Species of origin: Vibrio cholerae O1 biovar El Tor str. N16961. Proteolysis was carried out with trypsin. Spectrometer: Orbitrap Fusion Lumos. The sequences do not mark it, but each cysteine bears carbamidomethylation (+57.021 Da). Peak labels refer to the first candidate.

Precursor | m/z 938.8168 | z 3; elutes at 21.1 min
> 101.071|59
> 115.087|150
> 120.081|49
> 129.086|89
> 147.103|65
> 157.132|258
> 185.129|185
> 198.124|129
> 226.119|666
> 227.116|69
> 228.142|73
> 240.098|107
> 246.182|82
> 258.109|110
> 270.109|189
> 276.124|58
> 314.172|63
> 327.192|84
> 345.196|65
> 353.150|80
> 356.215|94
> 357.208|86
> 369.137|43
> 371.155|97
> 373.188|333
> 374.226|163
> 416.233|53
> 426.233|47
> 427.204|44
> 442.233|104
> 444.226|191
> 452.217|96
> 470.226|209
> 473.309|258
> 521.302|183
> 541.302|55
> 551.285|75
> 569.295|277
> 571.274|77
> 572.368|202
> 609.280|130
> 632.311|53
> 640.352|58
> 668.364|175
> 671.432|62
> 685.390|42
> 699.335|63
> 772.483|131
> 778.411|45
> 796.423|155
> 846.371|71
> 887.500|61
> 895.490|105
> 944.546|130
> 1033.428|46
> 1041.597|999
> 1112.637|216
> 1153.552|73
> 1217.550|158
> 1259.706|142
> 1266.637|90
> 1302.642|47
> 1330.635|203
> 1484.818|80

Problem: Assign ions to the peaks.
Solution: [(246.182, "y(2)+"), (473.309, "y(4)+"), (944.546, "y(9)+"), (1041.597, "y(10)+"), (521.302, "y(10)++"), (1112.637, "y(11)+"), (1259.706, "y(12)+"), (1484.818, "y(14)+"), (185.129, "b(2)+"), (314.172, "b(3)+"), (442.233, "b(4)+"), (571.274, "b(5)+"), (699.335, "b(6)+"), (846.371, "b(7)+"), (1217.550, "b(10)+"), (609.280, "b(10)++"), (1330.635, "b(11)+"), (1153.552, "b(10)-CH4SO+"), (1266.637, "b(11)-CH4SO+"), (157.132, "a(2)+"), (1302.642, "a(11)+"), (198.124, "internal PQ-CO"), (226.119, "internal PQ"), (240.098, "internal EQ-H2O"), (258.109, "internal EQ"), (270.109, "internal PGD"), (371.155, "internal PGDT"), (373.188, "internal PQF"), (444.226, "internal PQFA"), (470.226, "internal PGDTV"), (569.295, "internal PGDTVV"), (101.071, "Imm-Q"), (120.081, "Imm-F")]

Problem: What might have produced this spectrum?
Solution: ALEQEQM[Oxidation]KQDLPQFAPGDTVVVQVK
Assignment confidence: 99%